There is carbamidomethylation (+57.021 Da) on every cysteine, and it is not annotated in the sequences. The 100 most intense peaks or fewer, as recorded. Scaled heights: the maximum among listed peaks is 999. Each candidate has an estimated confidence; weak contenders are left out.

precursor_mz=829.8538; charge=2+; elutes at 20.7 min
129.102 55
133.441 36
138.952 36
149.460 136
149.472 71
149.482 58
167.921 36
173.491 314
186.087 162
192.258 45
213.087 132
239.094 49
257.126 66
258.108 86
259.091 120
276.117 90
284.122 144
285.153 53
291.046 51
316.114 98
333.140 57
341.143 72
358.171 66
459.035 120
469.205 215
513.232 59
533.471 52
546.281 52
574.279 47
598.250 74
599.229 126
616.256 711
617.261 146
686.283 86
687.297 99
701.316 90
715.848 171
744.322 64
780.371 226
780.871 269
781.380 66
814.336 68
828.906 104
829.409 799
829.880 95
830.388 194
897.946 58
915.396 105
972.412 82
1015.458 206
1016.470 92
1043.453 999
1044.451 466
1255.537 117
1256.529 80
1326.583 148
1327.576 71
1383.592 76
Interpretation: GDDQNRQTGAPDAGQE (confidence 99%)
PTMs: none
Formula: C63H99N23O30
Share of listed intensity explained: 58%
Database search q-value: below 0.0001
Taxon: Mus musculus
Peaks accounted for:
- b10, 1043.453
- y6, 616.256
- b10 13C, 1044.451
- int. PDAGQ, 469.205
- a10, 1015.458
- int. GQ, 186.087
- b13, 1326.583
- y6 13C, 617.261
- int. APD, 284.122
- int. PD, 213.087
- y6-17, 599.229
- y2-17, 259.091
- b12, 1255.537
- b8, 915.396
- y7, 687.297
- y3-17, 316.114
- y2, 276.117
- y2-18, 258.108
- b6, 686.283
- b9, 972.412
- b14, 1383.592
- y6-18, 598.250
- b13 13C, 1327.576
- b7, 814.336
- int. AGQ, 257.126
- int. QTGA, 358.171
- y8, 744.322
- b10-18^2, 513.232
- y3, 333.140

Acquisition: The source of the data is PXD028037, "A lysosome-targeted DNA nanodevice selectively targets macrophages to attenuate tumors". The sample is from Mus musculus. Peptides were generated by digestion with trypsin. The instrument in this experiment was Orbitrap Fusion Lumos; ions were fragmented by HCD.